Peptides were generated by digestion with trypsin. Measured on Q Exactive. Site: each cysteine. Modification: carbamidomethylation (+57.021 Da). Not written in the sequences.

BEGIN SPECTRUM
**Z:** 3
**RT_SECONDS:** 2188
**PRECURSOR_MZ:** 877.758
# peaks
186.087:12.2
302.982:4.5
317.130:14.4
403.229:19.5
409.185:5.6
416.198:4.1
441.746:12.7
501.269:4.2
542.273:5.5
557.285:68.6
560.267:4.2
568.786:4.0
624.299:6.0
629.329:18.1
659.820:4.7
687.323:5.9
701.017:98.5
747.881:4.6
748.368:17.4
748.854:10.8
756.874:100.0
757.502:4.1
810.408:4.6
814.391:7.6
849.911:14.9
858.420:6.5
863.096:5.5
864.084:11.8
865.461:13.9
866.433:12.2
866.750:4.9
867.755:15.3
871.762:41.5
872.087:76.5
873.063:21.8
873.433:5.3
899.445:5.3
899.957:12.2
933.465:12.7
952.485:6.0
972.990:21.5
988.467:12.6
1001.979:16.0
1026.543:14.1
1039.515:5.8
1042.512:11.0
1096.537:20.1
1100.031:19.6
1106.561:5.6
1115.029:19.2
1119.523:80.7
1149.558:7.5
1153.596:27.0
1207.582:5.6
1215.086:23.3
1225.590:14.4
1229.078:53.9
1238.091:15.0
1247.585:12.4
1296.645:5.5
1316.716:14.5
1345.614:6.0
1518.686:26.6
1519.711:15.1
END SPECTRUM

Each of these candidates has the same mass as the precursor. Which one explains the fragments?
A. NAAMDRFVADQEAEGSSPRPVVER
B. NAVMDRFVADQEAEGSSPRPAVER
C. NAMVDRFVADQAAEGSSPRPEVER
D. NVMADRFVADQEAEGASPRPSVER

Best fit: C
Number of matched b and y ions: 4 for A, 16 for B, 23 for C and 15 for D.

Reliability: 99%
Identified fragments: 403.229 -> y3, 629.329 -> y5, 441.746 -> y7++, 557.285 -> y10++, 756.874 -> y14++, 814.391 -> y15++, 849.911 -> y16++, 899.445 -> y17++, 972.990 -> y18++, 186.087 -> b2, 317.130 -> b3, 416.198 -> b4, 687.323 -> b6, 933.465 -> b8, 1119.523 -> b10, 560.267 -> b10++, 1247.585 -> b11, 624.299 -> b11++, 659.820 -> b12++, 1518.686 -> b14, 1001.979 -> b19++, 1115.029 -> b21++, 1229.078 -> b23++, 865.461 -> y7-NH3, 952.485 -> y8-NH3, 1039.515 -> y9-NH3, 1096.537 -> y10-NH3, 1225.590 -> y11-NH3, 747.881 -> y14-H2O++, 748.368 -> y14-NH3++, 1042.512 -> y19-NH3++, 1100.031 -> y20-NH3++, 1149.558 -> y21-NH3++, 1215.086 -> y22-NH3++, 409.185 -> b7-NH3++, 871.762 -> precursor-H2O+++, 872.087 -> precursor-NH3+++